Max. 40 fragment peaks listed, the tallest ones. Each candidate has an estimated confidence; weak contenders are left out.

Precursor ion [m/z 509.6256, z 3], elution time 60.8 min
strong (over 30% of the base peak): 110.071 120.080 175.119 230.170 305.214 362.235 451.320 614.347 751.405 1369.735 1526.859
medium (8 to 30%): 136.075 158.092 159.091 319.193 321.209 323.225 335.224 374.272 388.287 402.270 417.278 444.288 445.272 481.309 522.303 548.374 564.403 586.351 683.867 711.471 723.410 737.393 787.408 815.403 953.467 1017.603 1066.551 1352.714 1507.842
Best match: [+304.2071]-RLSESQLSFR (probable, 90%)
Mods: a TMTpro tag on the N-terminus | Elemental formula: C60[13C]7H112N18[15N]2O20 | Calculated monoisotopic mass: 1525.8537 Da | Error: +0.8 ppm | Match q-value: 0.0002 | From protein: RNA-binding protein 14 (Rbm14, Q8C2Q3) | Neutral mass: 1525.855 Da | Order taken from the database: S3-E4, S5-Q6, L7-F9
Matched peaks: 120.080 = imm. F, 158.092 = y1-NH3, 175.119 = y1, 305.214 = tag ion, 522.303 = y4, 737.393 = y6, 953.467 = y8, 1066.551 = y9, 1526.859 = prec

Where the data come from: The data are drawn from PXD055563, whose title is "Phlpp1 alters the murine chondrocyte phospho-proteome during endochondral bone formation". This sample is of Mus musculus origin. Experimental condition: material: chondrocytes; extract: total protein (unenriched); fraction: 05. Peptides were produced with trypsin as the protease. Acquired on Orbitrap Fusion Lumos.